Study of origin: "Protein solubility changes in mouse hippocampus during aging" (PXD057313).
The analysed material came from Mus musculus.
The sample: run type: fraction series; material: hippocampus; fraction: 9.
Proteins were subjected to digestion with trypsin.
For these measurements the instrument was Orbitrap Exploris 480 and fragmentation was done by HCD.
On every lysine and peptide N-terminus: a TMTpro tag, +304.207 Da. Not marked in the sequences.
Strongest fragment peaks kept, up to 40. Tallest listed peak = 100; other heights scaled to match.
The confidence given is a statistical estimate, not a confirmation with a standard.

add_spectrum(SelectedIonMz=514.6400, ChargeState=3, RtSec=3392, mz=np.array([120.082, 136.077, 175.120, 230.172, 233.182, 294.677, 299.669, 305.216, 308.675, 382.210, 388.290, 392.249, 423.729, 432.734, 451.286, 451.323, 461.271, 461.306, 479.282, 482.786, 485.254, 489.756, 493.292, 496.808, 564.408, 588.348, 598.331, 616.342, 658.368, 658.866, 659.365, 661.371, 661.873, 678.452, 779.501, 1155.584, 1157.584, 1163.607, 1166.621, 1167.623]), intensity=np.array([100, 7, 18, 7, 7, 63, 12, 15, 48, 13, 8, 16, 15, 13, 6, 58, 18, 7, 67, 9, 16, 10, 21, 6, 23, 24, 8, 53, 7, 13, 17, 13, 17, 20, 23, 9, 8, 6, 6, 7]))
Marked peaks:
451.323,y1
564.408,y2
678.452,y3
779.501,y4
392.249,b1
479.282,b2
616.342,b3
308.675,b3++
382.210,b4++
432.734,b5++
489.756,b6++
461.271,b2-H2O
598.331,b3-H2O
299.669,b3-H2O++
423.729,b5-H2O++
451.286,a2
588.348,a3
120.082,imm F
305.216,whole tag
Ranked matches:
1. SSHFTNIK, probability 0.99
Mods: only the fixed ones; Chemical formula: C57[13C]14H114N14[15N]4O19; Precursor mass error: +8.0 ppm; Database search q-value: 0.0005; Protein match: Zinc finger E-box-binding homeobox 2 (Zeb2, Q9R0G7); Location: 763-770; Taxon: Mus musculus